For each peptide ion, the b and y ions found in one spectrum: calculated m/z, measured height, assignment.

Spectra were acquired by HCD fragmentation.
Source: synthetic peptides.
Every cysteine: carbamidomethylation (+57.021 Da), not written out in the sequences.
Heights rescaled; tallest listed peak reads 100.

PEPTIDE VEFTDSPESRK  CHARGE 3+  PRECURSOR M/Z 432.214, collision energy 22
147.1128 3 y1
229.1183 24 b2
308.6743 4 y5++
352.1903 9 y6++
390.2459 2 y3
409.7038 4 y7++
460.2276 12 y8++
533.7618 100 y9++
592.2613 1 b5
598.2831 37 y10++
616.3413 7 y5
703.3734 4 y6
818.4003 4 y7
919.4479 2 y8

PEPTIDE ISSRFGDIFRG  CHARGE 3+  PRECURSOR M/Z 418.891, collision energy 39
201.1234 9 b2
232.1404 9 y2
288.1554 4 b3
379.2088 18 y3
484.2591 7 y8++
492.2929 84 y4
527.7751 26 y9++
571.2911 100 y10++
607.3198 12 y5
664.3413 49 y6
763.3734 27 b7
811.4097 53 y7

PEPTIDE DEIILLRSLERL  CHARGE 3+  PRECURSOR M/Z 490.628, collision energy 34
132.1019 4 y1
245.0768 27 b2
288.2030 2 y2
358.1609 4 b3
387.2350 4 y6++
417.2456 2 y3
443.7771 15 y7++
471.2449 1 b4
500.3191 50 y8++
556.8611 100 y9++
613.4032 70 y10++
617.3617 3 y5
677.9245 2 y11++

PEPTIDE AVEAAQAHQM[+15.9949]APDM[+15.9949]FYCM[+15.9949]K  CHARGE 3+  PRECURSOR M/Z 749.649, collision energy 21
171.1128 45 b2
294.1482 1 y2
300.1554 16 b3
371.1925 9 b4
442.2296 6 b5
454.1789 3 y3
527.2427 8 b10++
562.2165 27 y8++
570.2882 3 b6
597.7350 5 y9++
617.2422 3 y4
641.3253 3 b7
668.8011 1 b13++
735.2820 2 y11++
742.3188 3 b14++
764.3106 3 y5
803.8115 7 y12++
815.8531 2 b15++
839.3301 15 y13++
897.3847 2 b16++
903.3593 15 y14++
911.3460 3 y6
938.8779 35 y15++
974.3964 48 y16++
1026.3729 2 y7
1038.9177 100 y17++
1053.4781 2 b10
1123.4257 17 y8
1194.4628 2 y9

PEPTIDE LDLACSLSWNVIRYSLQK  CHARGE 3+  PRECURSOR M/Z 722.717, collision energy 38
147.1128 20 y1
229.1183 100 b2
275.1714 12 y2
342.2024 36 b3
388.2554 8 y3
413.2395 6 b4
454.2716 1 y7++
475.2875 8 y4
560.8273 4 y9++
638.3508 7 y5
653.8669 8 y10++
697.3830 13 y11++
753.9250 8 y12++
794.4519 19 y6
797.4410 11 y13++
877.4564 9 y14++
907.5359 24 y7
912.9749 7 y15++
1006.6044 13 y8
1120.6473 34 y9
1306.7267 20 y10
1393.7587 26 y11
1506.8428 5 y12
1593.8748 5 y13

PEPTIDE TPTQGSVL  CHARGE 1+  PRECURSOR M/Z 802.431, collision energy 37
199.1077 100 b2
231.1703 9 y2
300.1554 34 b3
428.2140 29 b4
485.2354 13 b5
503.2824 5 y5
572.2675 13 b6
671.3359 2 b7
701.3828 5 y7

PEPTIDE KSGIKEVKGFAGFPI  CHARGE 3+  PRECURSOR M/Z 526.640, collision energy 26
229.1547 66 y2
537.8190 1 b10++
573.3375 2 b11++
601.8482 4 b12++
675.3824 100 b13++
742.4457 1 b7

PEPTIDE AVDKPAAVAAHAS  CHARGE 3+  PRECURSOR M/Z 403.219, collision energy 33
106.0499 4 y1
171.1128 50 b2
177.0870 8 y2
228.6137 4 y5++
278.1479 3 y6++
286.1397 7 b3
291.6659 2 b6++
314.1459 100 y3
327.1845 2 b7++
385.1830 44 y4
397.7114 50 y9++
414.2347 6 b4
456.2201 93 y5
461.7589 6 y10++
511.2875 5 b5
519.2723 5 y11++
555.2885 23 y6
568.8066 1 y12++
582.3246 22 b6
626.3256 20 y7
653.3617 38 b7
697.3628 17 y8
752.4301 3 b8
794.4155 42 y9
823.4672 3 b9